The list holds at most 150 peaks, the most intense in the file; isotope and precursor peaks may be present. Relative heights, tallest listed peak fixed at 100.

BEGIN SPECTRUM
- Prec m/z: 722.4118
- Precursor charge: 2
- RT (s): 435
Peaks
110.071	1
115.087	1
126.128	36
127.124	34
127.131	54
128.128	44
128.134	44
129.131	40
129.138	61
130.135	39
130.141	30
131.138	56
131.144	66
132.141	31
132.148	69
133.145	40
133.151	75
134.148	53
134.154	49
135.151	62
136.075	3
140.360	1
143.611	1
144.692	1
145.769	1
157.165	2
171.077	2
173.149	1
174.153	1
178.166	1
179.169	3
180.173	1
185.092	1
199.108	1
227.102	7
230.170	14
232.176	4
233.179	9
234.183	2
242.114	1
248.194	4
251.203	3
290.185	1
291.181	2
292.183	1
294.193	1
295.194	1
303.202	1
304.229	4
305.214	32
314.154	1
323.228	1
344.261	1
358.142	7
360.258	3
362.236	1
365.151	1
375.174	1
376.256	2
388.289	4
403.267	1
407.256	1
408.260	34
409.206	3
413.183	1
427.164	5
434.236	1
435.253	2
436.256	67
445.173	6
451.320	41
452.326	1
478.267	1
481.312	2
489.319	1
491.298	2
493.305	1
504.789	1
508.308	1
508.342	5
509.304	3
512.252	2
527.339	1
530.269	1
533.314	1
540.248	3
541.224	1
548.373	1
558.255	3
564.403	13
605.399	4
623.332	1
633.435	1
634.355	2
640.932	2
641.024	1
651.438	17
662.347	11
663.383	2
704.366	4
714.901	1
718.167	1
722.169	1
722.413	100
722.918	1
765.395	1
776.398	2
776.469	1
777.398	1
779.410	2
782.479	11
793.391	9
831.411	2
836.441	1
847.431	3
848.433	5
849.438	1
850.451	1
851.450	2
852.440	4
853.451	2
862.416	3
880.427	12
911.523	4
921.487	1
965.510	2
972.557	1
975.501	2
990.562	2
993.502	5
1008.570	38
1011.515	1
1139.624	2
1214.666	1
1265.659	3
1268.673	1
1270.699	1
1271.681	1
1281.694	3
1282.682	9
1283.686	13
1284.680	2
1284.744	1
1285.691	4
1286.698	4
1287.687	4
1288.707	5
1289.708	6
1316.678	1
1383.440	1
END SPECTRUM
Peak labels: 451.320 y1 +K(tmtpro), 564.403 y2 +I, 651.438 y3 +S, 782.479 y4 +M, 911.523 y5 +E, 1008.570 y6 +P, 504.789 y6^2, 436.256 b1 +(tmtpro)-M, 533.314 b2 +P, 662.347 b3 +E, 793.391 b4 +M, 880.427 b5 +S, 993.502 b6 +I, 633.435 y3-H2O, 990.562 y6-H2O, 862.416 b5-H2O, 975.501 b6-H2O, 408.260 a1, 634.355 a3, 765.395 a4, 965.510 a6, 722.413 p^2, 199.108 int. PE-CO, 227.102 int. PE, 358.142 int. PEM, 445.173 int. PEMS, 305.214 cleaved tag, 126.128 reporter ion, 127.124 reporter ion, 127.131 reporter ion, 128.128 reporter ion, 128.134 reporter ion, 129.131 reporter ion, 129.138 reporter ion, 130.135 reporter ion, 130.141 reporter ion, 131.138 reporter ion, 131.144 reporter ion, 132.141 reporter ion, 132.148 reporter ion, 133.145 reporter ion, 133.151 reporter ion, 134.148 reporter ion, 134.154 reporter ion, 135.151 reporter ion, 452.326 y1 M+1, 722.918 p^2 M+1
Peptide: (tmtpro)-MPEMSIK(tmtpro)
ID confidence: 99%
Formula: C51[13C]14H112N10[15N]4O17S2
Calculated monoisotopic mass: 1442.8122 Da
Error: -2.2 ppm
Cleavages seen: 6 of 6
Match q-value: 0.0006
Taxon: Homo sapiens
Order not shown by the fragments: none

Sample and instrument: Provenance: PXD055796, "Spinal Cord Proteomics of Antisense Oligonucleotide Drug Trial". The origin of the sample is Homo sapiens. Sample details: run type: fraction series; material: spinal cord tissue; extract: high-pH reversed-phase peptide fraction; fraction: 06. The digest was prepared with trypsin. The instrument in this experiment was Orbitrap Astral; ions were fragmented by HCD.